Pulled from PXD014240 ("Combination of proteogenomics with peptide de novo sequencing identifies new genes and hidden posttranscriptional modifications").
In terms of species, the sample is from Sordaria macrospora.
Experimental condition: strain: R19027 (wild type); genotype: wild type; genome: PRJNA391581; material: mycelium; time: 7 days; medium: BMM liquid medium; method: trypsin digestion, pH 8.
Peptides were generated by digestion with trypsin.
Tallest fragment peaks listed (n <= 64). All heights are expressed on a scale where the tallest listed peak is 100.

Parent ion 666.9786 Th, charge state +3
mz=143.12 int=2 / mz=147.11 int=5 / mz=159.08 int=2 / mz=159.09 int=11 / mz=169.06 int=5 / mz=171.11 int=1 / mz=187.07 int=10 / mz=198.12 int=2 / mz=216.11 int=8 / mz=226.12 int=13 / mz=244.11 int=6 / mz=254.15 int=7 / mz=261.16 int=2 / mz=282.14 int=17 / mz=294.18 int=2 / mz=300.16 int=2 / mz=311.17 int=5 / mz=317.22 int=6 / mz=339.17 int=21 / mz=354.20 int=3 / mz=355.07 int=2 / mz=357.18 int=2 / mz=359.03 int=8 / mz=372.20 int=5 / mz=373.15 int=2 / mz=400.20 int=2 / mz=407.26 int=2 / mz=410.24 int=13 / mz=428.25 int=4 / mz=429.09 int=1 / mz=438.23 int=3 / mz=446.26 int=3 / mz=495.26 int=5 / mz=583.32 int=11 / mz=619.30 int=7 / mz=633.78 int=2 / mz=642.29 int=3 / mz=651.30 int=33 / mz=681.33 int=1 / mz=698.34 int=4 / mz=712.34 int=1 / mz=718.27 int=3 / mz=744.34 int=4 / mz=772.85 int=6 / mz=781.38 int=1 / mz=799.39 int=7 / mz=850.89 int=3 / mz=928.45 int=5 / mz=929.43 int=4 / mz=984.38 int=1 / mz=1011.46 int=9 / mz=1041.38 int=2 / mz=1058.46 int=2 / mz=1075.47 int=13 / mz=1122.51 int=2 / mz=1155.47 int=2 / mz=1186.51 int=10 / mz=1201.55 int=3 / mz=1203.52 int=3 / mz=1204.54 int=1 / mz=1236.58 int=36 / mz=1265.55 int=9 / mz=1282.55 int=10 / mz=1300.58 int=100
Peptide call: EGLGVGWPQM(ox)ETDHEGLK, almost certain, 99%
Chemical formula: C86H131N23O30S
Calculated monoisotopic mass: 1997.9153 Da
Precursor error: -0.7 ppm
Share of listed intensity explained: 68%
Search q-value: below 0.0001
Protein: Adenosine 5'-monophosphoramidase HNT1 (SMACR_05912, A0A8S9A0D2)
Residues: 122-139
Protein's organism: Sordaria macrospora
Peak assignments:
143.12	internal GL-CO
147.11	y1
159.08	a2
159.09	W immonium
169.06	b2-H2O
171.11	internal GL
187.07	b2
198.12	internal PQ-CO
216.11	internal GW-CO
226.12	internal PQ
244.11	internal GW
282.14	b3-H2O
300.16	b3
317.22	y3
339.17	b4-H2O
357.18	b4
373.15	internal PQM(ox)
400.20	y7++
428.25	y4-H2O
438.23	b5-H2O
446.26	y4
495.26	b6-H2O
583.32	y5
642.29	y11-NH3++
681.33	b7-H2O
698.34	y6
718.27	internal PQM(ox)ETD
781.38	y7-H2O
799.39	y7
928.45	y8
1075.47	y9
1186.51	y10-NH3
1203.52	y10
1236.58	y11-CH4SO
1300.58	y11